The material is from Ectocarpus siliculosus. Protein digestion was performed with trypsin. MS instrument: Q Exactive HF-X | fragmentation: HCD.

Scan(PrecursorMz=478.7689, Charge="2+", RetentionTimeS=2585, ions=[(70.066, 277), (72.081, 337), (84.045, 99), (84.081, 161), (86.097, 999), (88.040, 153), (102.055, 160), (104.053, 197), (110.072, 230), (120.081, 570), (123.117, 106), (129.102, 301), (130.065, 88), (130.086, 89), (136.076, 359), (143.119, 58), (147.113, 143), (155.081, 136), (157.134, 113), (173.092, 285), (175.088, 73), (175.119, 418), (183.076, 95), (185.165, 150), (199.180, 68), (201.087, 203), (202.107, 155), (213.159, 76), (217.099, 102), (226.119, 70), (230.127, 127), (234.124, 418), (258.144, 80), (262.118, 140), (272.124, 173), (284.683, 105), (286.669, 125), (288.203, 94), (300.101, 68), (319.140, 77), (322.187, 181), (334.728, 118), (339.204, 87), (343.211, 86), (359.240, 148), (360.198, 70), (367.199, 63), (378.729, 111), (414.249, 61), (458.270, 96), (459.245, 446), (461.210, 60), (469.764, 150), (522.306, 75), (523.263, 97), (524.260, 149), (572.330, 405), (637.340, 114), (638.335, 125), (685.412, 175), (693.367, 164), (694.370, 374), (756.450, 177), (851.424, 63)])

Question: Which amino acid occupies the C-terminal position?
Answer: Arginine (R)

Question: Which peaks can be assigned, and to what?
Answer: y_1 +R 175.119, y_2 +F 322.187, y_3 +H 459.245, y_4 +L 572.330, y_4(2+) 286.669, y_5 +L 685.412, y_5(2+) 343.211, y_6 +A 756.450, y_6(2+) 378.729, y_7(2+) +A 414.249, b_2 +EA 201.087, b_3 +A 272.124, b_2-H2O 183.076, b_4-H2O 367.199, a_1 102.055, a_2 173.092, precursor-H2O(2+) 469.764, Imm-E-H2O 84.045, Imm-L/I 86.097, Imm-H 110.072, Imm-F 120.081

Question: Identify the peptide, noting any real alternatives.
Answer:
* EAALLHFR: confident
Another precursor seems to contribute: NFGLYGQR (2+, m/z 477.74): b_2 262.118, b_3 319.140, y_3 360.198, y_4 523.263, y_6 693.367